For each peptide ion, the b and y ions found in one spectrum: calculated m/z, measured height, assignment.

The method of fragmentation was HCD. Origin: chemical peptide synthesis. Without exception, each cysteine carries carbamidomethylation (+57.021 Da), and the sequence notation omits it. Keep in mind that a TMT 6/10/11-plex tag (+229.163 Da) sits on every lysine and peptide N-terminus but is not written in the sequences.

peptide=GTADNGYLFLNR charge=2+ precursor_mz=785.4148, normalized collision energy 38
175.12 92 y1
287.19 32 b1
289.16 23 y2
388.24 30 b2
402.25 16 y3
459.28 16 b3
549.31 18 y4
574.30 100 b4
662.40 12 y5
688.35 19 b5
745.37 85 b6
825.46 6 y6
882.48 16 y7
908.43 83 b7
996.53 75 y8
1021.52 47 b8
1111.55 9 y9
1168.58 15 b9
1182.59 7 y10
1281.67 4 b10
1283.64 6 y11

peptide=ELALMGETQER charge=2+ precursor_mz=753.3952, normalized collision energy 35
175.12 79 y1
304.16 8 y2
359.21 100 b1
432.22 5 y3
472.30 52 b2
533.27 40 y4
543.33 67 b3
656.42 58 b4
662.31 3 y5
719.33 23 y6
787.46 31 b5
844.48 15 b6
850.37 23 y7
963.46 19 y8
973.52 27 b7
1034.49 28 y9
1074.57 8 b8
1147.58 33 y10
1202.63 4 b9
1331.67 10 b10

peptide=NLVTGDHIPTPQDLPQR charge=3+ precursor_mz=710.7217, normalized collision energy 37
175.12 5 y1
344.21 5 b1
400.23 10 y3
427.23 11 y7^2
457.30 13 b2
483.76 41 b7^2
513.31 34 y4
540.31 1 b8^2
556.37 20 b3
628.34 6 y5
657.41 7 b4
714.43 6 b5
756.40 4 y6
829.46 100 b6
853.45 18 y7
954.50 3 y8
966.52 14 b7
1051.55 70 y9
1079.60 1 b8
1164.64 2 y10

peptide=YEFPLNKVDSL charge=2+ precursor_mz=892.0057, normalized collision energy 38
393.23 43 b1
522.28 100 b2
557.84 2 y8^2
631.37 1 y9^2
669.34 54 b3
675.89 30 b7^2
725.43 14 b8^2
766.40 7 b4
782.94 83 b9^2
790.49 9 y5
826.46 8 b10^2
879.48 10 b5
904.53 13 y6
993.52 8 b6
1017.61 4 y7
1114.67 35 y8
1261.74 12 y9
1390.78 8 y10